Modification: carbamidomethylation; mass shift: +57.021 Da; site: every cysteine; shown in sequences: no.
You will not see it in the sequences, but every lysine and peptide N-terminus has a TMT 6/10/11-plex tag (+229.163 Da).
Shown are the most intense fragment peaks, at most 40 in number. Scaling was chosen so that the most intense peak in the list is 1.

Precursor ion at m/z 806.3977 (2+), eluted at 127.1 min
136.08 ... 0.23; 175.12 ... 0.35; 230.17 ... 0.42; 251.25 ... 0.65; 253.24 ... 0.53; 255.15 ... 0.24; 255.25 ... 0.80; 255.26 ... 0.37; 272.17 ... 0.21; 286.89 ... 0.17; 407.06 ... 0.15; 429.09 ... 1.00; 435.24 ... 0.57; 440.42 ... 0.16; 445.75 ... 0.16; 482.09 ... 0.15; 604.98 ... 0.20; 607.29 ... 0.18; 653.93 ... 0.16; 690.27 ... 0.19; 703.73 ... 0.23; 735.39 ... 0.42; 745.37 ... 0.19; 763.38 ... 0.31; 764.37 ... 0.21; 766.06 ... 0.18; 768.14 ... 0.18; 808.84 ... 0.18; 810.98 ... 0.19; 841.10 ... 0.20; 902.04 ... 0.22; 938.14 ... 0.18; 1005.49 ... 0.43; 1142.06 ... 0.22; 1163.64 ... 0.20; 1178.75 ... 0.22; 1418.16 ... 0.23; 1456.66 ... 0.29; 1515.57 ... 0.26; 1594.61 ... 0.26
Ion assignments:
175.12 → y1
272.17 → y2
435.24 → y3
607.29 → b3
763.38 → b5
1005.49 → b7
255.15 → y2-NH3
745.37 → b5-H2O
735.39 → a5
136.08 → immonium Y
230.17 → cleaved tag
Shortlist:
1) FDDGVLEGDYPR (firm, 99%)
Mods: only the fixed ones; Formula: C69[13C]4H107N16[15N]O24; Error: +1.8 ppm; Matched intensity: 30%; Bond coverage: 6 of 11; From protein: Vitronectin a (A0A3Q2DZN3); Position in protein: 239-250; Precursor neutral mass: 1610.781 Da; Order taken from the database: F1-D3, G4-V5, L6-E7, G8-D9

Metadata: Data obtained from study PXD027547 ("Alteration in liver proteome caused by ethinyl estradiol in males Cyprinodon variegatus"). Source species: Cyprinodon variegatus. Sample conditions: run type: fraction series; material: liver; sex: male; TMT mix: 5 ethinyl estradiol 100 ng/L pools and 5 solvent control (DMSO) pools; time: 7 days exposure. The peptides result from digestion with trypsin. Instrument for these spectra: LTQ Orbitrap Elite.